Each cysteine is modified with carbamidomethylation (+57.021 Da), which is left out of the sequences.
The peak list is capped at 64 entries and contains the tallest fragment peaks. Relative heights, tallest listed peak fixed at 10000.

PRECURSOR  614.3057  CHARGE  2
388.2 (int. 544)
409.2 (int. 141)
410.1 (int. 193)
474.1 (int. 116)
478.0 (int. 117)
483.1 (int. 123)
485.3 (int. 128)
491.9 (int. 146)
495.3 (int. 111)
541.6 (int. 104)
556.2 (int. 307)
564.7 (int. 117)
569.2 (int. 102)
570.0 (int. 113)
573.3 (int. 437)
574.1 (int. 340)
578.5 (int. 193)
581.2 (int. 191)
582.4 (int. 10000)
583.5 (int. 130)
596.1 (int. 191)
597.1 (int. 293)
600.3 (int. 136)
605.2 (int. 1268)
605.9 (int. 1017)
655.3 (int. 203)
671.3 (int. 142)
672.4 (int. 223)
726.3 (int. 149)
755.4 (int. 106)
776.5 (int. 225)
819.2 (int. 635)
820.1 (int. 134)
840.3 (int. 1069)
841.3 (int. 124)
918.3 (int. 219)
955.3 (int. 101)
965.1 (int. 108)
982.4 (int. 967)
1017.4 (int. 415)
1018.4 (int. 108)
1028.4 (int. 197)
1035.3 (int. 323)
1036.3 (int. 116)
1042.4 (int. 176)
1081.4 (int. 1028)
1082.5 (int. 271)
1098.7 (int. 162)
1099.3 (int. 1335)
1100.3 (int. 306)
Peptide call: KGSDNAVM(+15.99)YVK, probability 99%
Modified residues: oxidation on M8 | Elemental formula: C52H86N14O18S | Calculated mass: 1226.5965 Da | Precursor mass error: +0.3 ppm | Backbone bonds with an ion: 7 of 10 | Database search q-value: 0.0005 | Precursor neutral mass: 1226.597 Da | Residues the ladder does not order: G2-D4, N5-A6
Peaks accounted for:
388.2 → b4
573.3 → b6
605.2 → prec-H2O 2+
672.4 → b7
819.2 → b8
820.1 → b8 iso1
840.3 → y7
841.3 → y7 iso1
982.4 → b9
1081.4 → b10
1099.3 → y10
1100.3 → y10 iso1

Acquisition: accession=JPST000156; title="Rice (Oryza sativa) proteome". Sample species: Oryza sativa. Sample conditions: material: undifferentiated cultured cells; extract: tryptic digest; fraction: SCX fraction 2. Digestion: trypsin. Which instrument? LTQ Orbitrap. Fragment m/z values are accurate only to about 0.5.